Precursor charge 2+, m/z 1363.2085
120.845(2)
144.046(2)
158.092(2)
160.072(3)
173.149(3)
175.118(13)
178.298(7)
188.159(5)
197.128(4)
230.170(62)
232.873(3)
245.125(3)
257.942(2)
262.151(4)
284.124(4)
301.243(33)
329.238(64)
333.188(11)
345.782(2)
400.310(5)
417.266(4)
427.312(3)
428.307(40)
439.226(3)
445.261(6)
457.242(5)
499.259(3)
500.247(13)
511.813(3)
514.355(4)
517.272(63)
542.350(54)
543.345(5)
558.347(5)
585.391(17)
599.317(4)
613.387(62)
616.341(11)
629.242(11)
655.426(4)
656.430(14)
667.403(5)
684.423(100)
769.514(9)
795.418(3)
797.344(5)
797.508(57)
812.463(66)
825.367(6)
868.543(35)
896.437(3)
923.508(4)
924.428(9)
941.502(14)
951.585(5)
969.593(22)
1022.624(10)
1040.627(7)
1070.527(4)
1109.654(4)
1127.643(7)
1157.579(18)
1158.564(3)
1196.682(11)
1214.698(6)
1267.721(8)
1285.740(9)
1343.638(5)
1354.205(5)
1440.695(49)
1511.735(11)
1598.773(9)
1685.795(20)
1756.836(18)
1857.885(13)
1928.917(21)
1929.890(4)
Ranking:
  [TMT6plex]-VVNAAIATASSAPGESEEPVVPSASR 0.99
Modifications: a TMT 6/10/11-plex tag on the N-terminus | Formula: C113[13C]4H194N31[15N]O42 | Theoretical neutral mass: 2724.4133 Da | Cleavages seen: 21 of 25 | Species: Mus musculus | Neutral mass: 2724.402 Da | Residues the ladder does not order: G14-E15, S16-E17, P19-V20, P22-S23
Ions assigned: {"158.09": "y1-NH3", "175.12": "y1", "197.13": "int PV", "230.17": "tag ion", "245.13": "y2-NH3", "262.15": "y2", "284.12": "int PGE", "301.24": "a1", "329.24": "b1", "333.19": "y3", "400.31": "a2", "428.31": "b2", "499.26": "y5-H2O", "500.25": "y5-NH3", "514.36": "a3", "517.27": "y5", "542.35": "b3", "585.39": "a4", "599.32": "y6-NH3", "613.39": "b4", "616.34": "y6", "629.24": "int PGESEE", "656.43": "a5", "667.40": "b5-NH3", "684.42": "b5", "769.51": "a6", "797.51": "b6", "812.46": "y8", "868.54": "b7", "941.50": "y9", "951.59": "b8-H2O", "969.59": "b8", "1022.62": "b9-H2O", "1040.63": "b9", "1109.65": "b10-H2O", "1157.58": "y11", "1196.68": "b11-H2O", "1214.70": "b11", "1267.72": "b12-H2O", "1285.74": "b12", "1343.64": "y13", "1354.21": "parent-H2O(2+)", "1440.70": "y14", "1511.74": "y15", "1598.77": "y16", "1685.80": "y17", "1756.84": "y18", "1857.89": "y19", "1928.92": "y20"}

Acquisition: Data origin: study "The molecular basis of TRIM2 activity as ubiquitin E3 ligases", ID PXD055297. The study's record names Homo sapiens and Mus musculus. Conditions of this sample: method: TMT isobaric labelling, high pH reversed-phase fractionation, nanoLC-MS/MS DDA; fraction: fraction 10. Enzyme used for proteolysis: trypsin. These are HCD spectra.